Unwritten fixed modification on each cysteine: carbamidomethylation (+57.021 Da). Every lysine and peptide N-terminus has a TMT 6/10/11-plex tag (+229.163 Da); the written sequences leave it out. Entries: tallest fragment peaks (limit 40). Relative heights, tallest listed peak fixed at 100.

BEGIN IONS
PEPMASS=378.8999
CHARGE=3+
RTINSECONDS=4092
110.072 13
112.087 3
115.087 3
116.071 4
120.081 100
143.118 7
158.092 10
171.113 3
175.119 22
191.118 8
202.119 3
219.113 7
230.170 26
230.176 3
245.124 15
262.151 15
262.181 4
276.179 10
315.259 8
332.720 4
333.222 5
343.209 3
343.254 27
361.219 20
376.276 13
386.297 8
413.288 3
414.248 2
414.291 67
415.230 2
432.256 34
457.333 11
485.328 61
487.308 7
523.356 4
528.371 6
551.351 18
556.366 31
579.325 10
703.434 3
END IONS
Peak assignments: 175.119 y1 | 262.151 y2 | 361.219 y3 | 432.256 y4 | 579.325 y5 | 343.254 b1 | 414.291 b2 | 485.328 b3 | 556.366 b4 | 703.434 b5 | 158.092 y1-NH3 | 245.124 y2-NH3 | 343.209 y3-H2O | 414.248 y4-H2O | 415.230 y4-NH3 | 315.259 a1 | 386.297 a2 | 457.333 a3 | 528.371 a4 | 143.118 internal AV-CO | 171.113 internal AV | 191.118 internal AF-CO | 219.113 internal AF | 112.087 imm. R-NH3 | 120.081 imm. F | 230.170 whole tag
Leading candidate: LAAAFAVSR, probability 99%
Precursor error: +1.7 ppm
Backbone bonds with an ion: 8 of 8
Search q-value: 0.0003
Neutral mass: 1133.678 Da
Order not shown by the fragments: none

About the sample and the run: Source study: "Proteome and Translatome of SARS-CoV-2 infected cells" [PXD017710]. The sample was taken from Homo sapiens. Recorded for this sample: run type: fraction series; material: cells; fraction: 8. The peptides result from digestion with trypsin. Data were collected with HCD fragmentation on Q Exactive HF.